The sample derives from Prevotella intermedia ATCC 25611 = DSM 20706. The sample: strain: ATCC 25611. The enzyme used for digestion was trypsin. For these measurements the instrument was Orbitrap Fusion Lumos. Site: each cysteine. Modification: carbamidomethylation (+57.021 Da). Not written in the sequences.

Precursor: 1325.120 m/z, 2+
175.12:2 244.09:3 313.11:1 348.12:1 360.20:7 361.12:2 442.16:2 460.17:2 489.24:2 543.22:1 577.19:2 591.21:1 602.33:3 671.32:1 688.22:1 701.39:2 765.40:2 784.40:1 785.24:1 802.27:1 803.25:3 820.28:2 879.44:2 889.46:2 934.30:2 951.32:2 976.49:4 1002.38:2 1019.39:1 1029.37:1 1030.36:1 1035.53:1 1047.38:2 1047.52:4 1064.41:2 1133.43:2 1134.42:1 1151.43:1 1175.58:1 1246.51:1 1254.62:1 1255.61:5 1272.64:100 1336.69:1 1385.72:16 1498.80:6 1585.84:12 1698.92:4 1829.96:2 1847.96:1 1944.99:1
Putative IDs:
1. NESEMNDMLSLIPQASGMVLEGQR 99%
Modifications: none | Formula: C108H181N31O40S3 | Explained intensity: 92% | Backbone bonds with an ion: 19 of 23 | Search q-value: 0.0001 | Measured neutral mass: 2648.225 Da
Peak annotations:
ion	m/z
y1	175.12
b2	244.09
b3-H2O	313.11
internal SEM	348.12
y3	360.20
internal MND	361.12
b4-H2O	442.16
b4	460.17
y4	489.24
b5	591.21
y5	602.33
b6-NH3	688.22
y6	701.39
b7-H2O	802.27
b7-NH3	803.25
b7	820.28
y8	889.46
b8-NH3	934.30
b8	951.32
y9	976.49
b9-NH3	1047.38
y10	1047.52
b9	1064.41
b10-H2O	1133.43
b10-NH3	1134.42
b10	1151.43
y11	1175.58
b11-H2O	1246.51
y12-H2O	1254.62
y12-NH3	1255.61
y12	1272.64
y13	1385.72
y14	1498.80
y15	1585.84
y16	1698.92
y17	1829.96
y18	1944.99
Looks chimeric with: IEDDGSVSPVSDISTLGVNPNYLMK (2+, m/z 1325.64): y6 765.40, y7 879.44, y9 1035.53, y12 1336.69, y17 1847.96